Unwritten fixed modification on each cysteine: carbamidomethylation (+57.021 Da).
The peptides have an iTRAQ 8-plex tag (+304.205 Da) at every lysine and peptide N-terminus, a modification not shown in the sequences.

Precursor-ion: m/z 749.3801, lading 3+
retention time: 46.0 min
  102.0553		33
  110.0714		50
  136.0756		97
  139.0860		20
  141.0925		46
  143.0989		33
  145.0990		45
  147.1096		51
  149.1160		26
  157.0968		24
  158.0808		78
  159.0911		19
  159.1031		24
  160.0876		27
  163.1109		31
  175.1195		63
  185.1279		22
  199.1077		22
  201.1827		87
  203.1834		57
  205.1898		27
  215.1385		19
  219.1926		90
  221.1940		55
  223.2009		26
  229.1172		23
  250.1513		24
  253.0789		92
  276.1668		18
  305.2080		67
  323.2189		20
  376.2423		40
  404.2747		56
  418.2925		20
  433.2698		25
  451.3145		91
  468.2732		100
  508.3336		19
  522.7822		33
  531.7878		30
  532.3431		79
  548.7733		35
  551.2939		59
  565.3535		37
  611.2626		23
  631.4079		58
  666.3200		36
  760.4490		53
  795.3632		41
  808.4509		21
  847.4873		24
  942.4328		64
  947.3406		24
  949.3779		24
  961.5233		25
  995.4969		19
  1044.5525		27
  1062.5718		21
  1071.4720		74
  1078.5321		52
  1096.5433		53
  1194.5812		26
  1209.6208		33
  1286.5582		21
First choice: AGVVESNTIEFEDFQTR
Estimated probability: 99%
Other candidates: nothing close
Modified residues: only the fixed ones
Molecular formula: C91[13C]7H152N25[15N]O34
Share of listed intensity explained: 26%
Backbone bonds with an ion: 14 of 16
From protein: Fibronectin type-III domain-containing protein (C7M84_009145, A0A3R7PHX2)
Measured neutral mass: 2245.118 Da
Peak labels: imm E (102.06), y(1)+ (175.12), y(2)+ (276.17), b(2)+ (433.27), b(3)+ (532.34), y(4)+ (551.29), b(4)+ (631.41), y(5)+ (666.32), b(5)+ (760.45), y(6)+ (795.36), b(6)+ (847.49), y(7)+ (942.43), b(7)+ (961.52), b(8)-H2O+ (1044.55), b(8)+ (1062.57), y(8)+ (1071.47)

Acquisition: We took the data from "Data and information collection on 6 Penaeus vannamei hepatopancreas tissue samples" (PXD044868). In terms of species, the sample is from Penaeus vannamei. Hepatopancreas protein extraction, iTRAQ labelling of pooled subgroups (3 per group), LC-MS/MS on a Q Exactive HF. Sample details: material: hepatopancreas; treatment: white spot syndrome virus infection; time: 12 h post infection. Proteins were digested with trypsin. MS/MS acquired on Q Exactive HF.